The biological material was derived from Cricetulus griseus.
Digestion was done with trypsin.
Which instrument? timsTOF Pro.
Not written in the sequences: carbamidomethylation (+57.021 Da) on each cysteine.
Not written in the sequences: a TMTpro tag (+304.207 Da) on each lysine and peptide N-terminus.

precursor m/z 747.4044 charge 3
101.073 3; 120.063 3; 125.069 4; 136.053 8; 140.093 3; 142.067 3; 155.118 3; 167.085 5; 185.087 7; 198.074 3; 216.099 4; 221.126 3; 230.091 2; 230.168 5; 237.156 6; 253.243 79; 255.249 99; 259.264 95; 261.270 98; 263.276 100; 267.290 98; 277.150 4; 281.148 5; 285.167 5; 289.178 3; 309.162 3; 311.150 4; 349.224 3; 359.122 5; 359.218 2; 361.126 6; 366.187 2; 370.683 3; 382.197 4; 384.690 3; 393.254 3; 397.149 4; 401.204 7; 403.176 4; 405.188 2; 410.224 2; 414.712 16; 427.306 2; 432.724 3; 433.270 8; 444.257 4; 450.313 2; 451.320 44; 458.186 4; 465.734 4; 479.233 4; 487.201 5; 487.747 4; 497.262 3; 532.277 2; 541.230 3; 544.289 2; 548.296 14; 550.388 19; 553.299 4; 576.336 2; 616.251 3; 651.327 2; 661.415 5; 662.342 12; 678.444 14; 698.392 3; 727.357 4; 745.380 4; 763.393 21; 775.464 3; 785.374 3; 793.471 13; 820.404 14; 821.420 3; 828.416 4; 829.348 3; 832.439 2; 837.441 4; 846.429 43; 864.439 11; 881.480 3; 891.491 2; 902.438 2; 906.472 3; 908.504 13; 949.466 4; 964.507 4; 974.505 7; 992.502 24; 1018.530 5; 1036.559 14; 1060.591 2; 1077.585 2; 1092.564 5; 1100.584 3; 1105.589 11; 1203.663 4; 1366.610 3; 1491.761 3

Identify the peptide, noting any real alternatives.
QDNTTQLVQDDQVK (confident)

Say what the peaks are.
359.122 is int QDD, 433.270 is b1, 451.320 is y1, 458.186 is int VQDD, 548.296 is b2, 550.388 is y2, 661.415 is y3-NH3, 662.342 is b3, 678.444 is y3, 745.380 is b4-H2O, 763.393 is b4, 775.464 is y4-H2O, 793.471 is y4, 846.429 is b5-H2O, 864.439 is b5, 891.491 is y5-NH3, 908.504 is y5, 964.507 is a6, 974.505 is b6-H2O, 992.502 is b6, 1018.530 is y6-H2O, 1036.559 is y6, 1077.585 is a7, 1105.589 is b7

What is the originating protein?
AT-rich interactive domain-containing protein 4A (Arid4a, A0A8C2MGA7), residues 44 to 57.